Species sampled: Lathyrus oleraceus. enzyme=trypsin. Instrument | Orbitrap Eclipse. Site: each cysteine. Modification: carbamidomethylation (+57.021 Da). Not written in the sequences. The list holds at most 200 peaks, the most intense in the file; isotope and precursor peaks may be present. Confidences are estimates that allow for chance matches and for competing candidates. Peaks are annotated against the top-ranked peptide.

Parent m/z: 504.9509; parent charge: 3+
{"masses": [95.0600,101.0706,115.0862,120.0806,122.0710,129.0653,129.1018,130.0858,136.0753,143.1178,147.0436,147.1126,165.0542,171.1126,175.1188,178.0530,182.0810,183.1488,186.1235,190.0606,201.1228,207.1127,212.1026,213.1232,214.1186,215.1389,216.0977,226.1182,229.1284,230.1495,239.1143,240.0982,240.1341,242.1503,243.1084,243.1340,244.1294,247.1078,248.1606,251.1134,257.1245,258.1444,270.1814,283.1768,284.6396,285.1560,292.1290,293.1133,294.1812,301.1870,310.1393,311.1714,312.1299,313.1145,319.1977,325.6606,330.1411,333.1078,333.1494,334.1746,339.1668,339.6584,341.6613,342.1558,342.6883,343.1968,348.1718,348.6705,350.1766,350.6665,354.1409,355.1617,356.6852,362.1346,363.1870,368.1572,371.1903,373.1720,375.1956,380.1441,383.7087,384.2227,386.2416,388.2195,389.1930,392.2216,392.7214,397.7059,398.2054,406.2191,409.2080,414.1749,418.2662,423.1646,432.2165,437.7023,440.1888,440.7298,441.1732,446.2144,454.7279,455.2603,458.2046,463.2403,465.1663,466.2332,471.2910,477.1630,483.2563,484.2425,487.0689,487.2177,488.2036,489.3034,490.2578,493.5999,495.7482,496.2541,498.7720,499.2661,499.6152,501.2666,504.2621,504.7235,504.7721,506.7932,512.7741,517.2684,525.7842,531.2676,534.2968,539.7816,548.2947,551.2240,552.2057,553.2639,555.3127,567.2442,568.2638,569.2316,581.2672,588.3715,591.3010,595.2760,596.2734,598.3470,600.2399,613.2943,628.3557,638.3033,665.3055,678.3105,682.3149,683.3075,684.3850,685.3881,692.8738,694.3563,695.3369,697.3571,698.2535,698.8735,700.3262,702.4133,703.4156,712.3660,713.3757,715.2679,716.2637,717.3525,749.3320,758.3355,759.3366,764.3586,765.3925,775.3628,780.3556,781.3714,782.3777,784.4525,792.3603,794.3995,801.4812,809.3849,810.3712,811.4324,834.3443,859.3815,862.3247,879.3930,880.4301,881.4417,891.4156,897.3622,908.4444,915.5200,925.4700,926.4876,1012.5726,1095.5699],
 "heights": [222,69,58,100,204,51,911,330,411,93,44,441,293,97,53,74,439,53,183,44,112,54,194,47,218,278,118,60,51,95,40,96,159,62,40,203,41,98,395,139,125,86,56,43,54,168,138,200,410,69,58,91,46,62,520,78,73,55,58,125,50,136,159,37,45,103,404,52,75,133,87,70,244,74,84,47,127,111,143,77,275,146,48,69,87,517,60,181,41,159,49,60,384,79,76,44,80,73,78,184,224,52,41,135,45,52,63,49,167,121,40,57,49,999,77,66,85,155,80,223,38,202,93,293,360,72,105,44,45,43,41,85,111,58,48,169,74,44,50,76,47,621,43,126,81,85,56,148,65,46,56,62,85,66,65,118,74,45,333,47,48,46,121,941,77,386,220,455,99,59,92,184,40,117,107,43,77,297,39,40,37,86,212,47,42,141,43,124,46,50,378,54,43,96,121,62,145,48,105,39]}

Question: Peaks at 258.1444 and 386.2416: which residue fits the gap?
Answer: Taking the difference yields 128.0972, in agreement with lysine (K), residue mass 128.0950.

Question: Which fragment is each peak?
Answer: y1-H2O (129.1018), y1-NH3 (130.0858), internal VA-CO (143.1178), y1 (147.1126), internal VA (171.1126), internal NV-CO (186.1235), y4-NH3++ (201.1228), internal PN (212.1026), internal NV (214.1186), a2 (230.1495), b2-H2O (240.1341), internal AVA (242.1503), internal KD (244.1294), y2 (248.1606), b2 (258.1444), internal VAV (270.1814), internal NVA (285.1560), y3-H2O (301.1870), internal PNV (311.1714), y3 (319.1977), y7-NH3++ (343.1968), b6-NH3++ (348.1718), b6-NH3++ M+1 (348.6705), internal EKD-H2O (355.1617), b6++ (356.6852), internal EKD (373.1720), internal VNVA (384.2227), b3 (386.2416), b7-NH3++ (397.7059), b7-NH3++ M+1 (398.2054), b7++ (406.2191), y4 (418.2662), b8-NH3++ (454.7279), b8++ (463.2403), y5-H2O (471.2910), b4-H2O (483.2563), b4-NH3 (484.2425), y5 (489.3034), b4 (501.2666), y10++ (506.7932), b9++ (512.7741), b10-NH3++ (539.7816), b10++ (548.2947), y6 (588.3715), y12++ (628.3557), y7-NH3 (685.3881), y13++ (692.8738), b6-H2O (694.3563), b6-NH3 (695.3369), y7 (702.4133), y7 M+1 (703.4156), b6 (712.3660), b6 M+1 (713.3757), y8-NH3 (784.4525), b7-NH3 (794.3995), y8 (801.4812), b7 (811.4324), b8-NH3 (908.4444), y9 (915.5200), b8 (925.4700), y10 (1012.5726), b10 (1095.5699)

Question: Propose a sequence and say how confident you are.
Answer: KEKDPNVNVAVATK
Reliability: 99%

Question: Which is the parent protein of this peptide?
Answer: NADP-dependent oxidoreductase domain-containing protein (KIW84_055380, A0A9D4X078, Pisum sativum), residues 147 to 160.